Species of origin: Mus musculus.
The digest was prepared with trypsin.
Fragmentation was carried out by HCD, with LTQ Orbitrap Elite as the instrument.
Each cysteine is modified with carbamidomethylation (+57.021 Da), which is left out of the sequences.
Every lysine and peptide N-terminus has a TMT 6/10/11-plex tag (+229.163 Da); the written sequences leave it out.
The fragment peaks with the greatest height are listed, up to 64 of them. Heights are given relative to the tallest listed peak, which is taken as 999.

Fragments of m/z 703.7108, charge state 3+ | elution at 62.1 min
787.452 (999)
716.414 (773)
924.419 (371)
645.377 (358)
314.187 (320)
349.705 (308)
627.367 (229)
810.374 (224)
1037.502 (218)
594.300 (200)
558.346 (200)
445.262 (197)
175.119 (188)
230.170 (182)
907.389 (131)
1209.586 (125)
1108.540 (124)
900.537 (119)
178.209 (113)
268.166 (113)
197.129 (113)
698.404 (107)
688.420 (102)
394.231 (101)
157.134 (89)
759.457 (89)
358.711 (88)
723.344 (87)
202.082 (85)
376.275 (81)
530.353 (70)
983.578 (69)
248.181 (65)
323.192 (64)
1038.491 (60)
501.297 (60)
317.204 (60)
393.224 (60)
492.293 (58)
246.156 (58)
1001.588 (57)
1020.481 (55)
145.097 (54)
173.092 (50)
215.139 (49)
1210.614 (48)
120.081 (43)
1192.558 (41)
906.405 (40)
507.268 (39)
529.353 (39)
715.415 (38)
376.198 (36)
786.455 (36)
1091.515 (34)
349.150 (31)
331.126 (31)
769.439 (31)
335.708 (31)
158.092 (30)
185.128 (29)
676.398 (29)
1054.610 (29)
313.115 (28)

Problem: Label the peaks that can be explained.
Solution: 175.12 [y1 +R]; 246.16 [y2 +A]; 393.22 [y3 +F]; 507.27 [y4 +N]; 594.30 [y5 +S]; 723.34 [y6 +E]; 810.37 [y7 +S]; 924.42 [y8 +N]; 1037.50 [y9 +L]; 1108.54 [y10 +A]; 1209.59 [y11 +T]; 317.20 [b1 +S]; 445.26 [b2 +Q]; 558.35 [b3 +L]; 645.38 [b4 +S]; 716.41 [b5 +A]; 787.45 [b6 +A]; 900.54 [b7 +I]; 1001.59 [b8 +T]; 158.09 [y1-NH3]; 376.20 [y3-NH3]; 906.41 [y8-H2O]; 907.39 [y8-NH3]; 1020.48 [y9-NH3]; 1091.52 [y10-NH3]; 1192.56 [y11-NH3]; 627.37 [b4-H2O]; 698.40 [b5-H2O]; 769.44 [b6-H2O]; 983.58 [b8-H2O]; 1054.61 [b9-H2O]; 530.35 [a3]; 688.42 [a5]; 759.46 [a6]; 145.10 [internal TA-CO]; 157.13 [internal AI-CO]; 173.09 [internal TA]; 185.13 [internal AI]; 197.13 [internal IT-H2O]; 202.08 [internal NS]; 215.14 [internal IT]; 313.12 [internal NSE-H2O]; 331.13 [internal NSE]; 349.15 [internal SNF]; 120.08 [F immonium]; 230.17 [tag ion]

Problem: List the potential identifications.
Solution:
1) SQLSAAITALNSESNFAR, probability 99%

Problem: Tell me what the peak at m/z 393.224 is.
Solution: m/z 393.224, ion y3, the last 3 residues (FAR), charge 1+.

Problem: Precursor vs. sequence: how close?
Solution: theoretical_mz=703.7094; error=+1.9 ppm.

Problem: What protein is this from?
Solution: Citrate synthase, mitochondrial (Cs, Q9CZU6), residues 166 to 183.